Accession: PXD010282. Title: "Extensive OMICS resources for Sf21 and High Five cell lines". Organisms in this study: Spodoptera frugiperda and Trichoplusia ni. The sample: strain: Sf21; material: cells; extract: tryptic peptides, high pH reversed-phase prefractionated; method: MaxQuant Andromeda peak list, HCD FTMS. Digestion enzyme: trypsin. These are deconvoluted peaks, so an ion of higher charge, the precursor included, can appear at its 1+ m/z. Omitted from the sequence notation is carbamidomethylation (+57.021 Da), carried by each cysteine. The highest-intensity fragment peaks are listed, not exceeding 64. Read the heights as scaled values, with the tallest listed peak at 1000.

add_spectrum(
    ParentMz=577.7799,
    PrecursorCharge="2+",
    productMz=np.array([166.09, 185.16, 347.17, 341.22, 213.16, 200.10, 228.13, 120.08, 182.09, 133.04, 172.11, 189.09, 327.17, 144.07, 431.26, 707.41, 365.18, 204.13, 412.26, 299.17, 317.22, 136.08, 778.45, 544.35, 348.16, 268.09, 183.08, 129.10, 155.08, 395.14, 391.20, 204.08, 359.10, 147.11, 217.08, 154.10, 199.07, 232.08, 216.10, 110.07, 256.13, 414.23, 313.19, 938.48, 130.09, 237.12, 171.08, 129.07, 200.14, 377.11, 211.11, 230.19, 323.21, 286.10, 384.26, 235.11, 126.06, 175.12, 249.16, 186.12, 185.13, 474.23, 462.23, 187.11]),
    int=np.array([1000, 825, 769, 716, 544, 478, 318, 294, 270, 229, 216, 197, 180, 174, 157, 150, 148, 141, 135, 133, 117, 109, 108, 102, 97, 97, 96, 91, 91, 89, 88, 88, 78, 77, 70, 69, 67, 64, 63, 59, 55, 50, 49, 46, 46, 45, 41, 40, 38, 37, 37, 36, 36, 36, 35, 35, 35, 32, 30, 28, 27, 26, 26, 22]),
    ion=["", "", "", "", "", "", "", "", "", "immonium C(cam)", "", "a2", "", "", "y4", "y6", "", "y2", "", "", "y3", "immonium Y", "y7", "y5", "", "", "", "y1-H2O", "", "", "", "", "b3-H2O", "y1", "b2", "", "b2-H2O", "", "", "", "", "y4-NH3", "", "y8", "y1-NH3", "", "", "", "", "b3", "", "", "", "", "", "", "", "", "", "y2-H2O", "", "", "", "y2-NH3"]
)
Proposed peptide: DTCAYINLGK (confidence 0.99)
Mods: only the fixed ones
Calculated monoisotopic mass: 1153.5438 Da
Mass error: +1.3 ppm
Matched intensity: 20%
Bond coverage: 8 of 9
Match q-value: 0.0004
Residues the ladder does not order: D1-T2